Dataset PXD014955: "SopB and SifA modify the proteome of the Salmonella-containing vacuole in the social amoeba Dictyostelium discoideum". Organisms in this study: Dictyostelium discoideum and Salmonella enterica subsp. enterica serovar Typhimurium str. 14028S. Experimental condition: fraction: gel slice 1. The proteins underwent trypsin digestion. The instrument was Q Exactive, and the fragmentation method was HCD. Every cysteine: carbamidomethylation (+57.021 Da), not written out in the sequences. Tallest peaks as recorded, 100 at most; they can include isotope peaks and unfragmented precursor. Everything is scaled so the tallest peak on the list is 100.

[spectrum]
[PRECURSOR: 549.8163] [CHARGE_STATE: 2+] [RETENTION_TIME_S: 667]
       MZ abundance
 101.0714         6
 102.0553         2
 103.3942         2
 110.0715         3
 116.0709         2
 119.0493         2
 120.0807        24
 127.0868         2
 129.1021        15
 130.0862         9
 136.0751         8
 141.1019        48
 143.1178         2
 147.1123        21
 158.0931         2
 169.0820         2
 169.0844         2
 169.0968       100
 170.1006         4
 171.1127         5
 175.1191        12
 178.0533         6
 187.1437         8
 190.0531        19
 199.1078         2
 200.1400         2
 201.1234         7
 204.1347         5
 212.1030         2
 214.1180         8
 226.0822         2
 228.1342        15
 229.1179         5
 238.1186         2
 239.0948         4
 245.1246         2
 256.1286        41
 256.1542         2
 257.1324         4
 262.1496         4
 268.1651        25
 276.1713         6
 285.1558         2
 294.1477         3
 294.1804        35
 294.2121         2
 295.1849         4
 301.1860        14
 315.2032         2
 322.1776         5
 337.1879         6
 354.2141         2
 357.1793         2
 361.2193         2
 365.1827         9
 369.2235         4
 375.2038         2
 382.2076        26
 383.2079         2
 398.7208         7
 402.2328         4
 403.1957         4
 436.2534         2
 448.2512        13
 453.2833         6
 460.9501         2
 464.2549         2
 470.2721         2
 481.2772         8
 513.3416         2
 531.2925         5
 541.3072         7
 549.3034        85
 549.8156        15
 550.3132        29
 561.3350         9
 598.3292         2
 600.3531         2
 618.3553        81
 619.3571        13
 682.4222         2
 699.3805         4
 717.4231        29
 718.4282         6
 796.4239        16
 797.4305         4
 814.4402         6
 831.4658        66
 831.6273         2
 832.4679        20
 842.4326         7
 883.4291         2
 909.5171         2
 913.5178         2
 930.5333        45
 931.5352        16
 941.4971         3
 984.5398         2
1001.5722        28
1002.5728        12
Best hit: PAVNVGLSVSR
Certainty: 99%
Runners-up: none
Modifications: none | Molecular formula: C47H83N15O15 | Monoisotopic mass: 1097.6193 Da | Error: -1.1 ppm | Matched intensity: 57% | Backbone bonds with an ion: 10 of 10 | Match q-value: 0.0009 | Protein match: ATP synthase subunit alpha, mitochondrial (atp1, Q9XPJ9)
Peak annotations: 169.0968 b2 | 618.3553 y6 | 831.4658 y8 | 141.1019 a2 | 930.5333 y9 | 717.4231 y7 | 1001.5722 y10 | 382.2076 b4 | 268.1651 b3 | 832.4679 y8 isotope | 931.5352 y9 isotope | 549.8156 prec^2 | 448.2512 y4 | 619.3571 y6 isotope | 1002.5728 y10 isotope | 175.1191 y1 | 561.3350 y5 | 365.1827 b4-NH3 | 214.1180 internal VN | 481.2772 b5 | 541.3072 prec-NH3^2 | 201.1234 internal LS | 453.2833 a5 | 814.4402 y8-NH3 | 718.4282 y7 isotope | 171.1127 internal AV | 170.1006 b2 isotope | 262.1496 y2 | 361.2193 y3 | 383.2079 b4 isotope | 143.1178 internal AV-CO | 285.1558 internal AVN | 245.1246 y2-NH3 | 354.2141 a4 | 158.0931 y1-NH3 | 984.5398 y10-NH3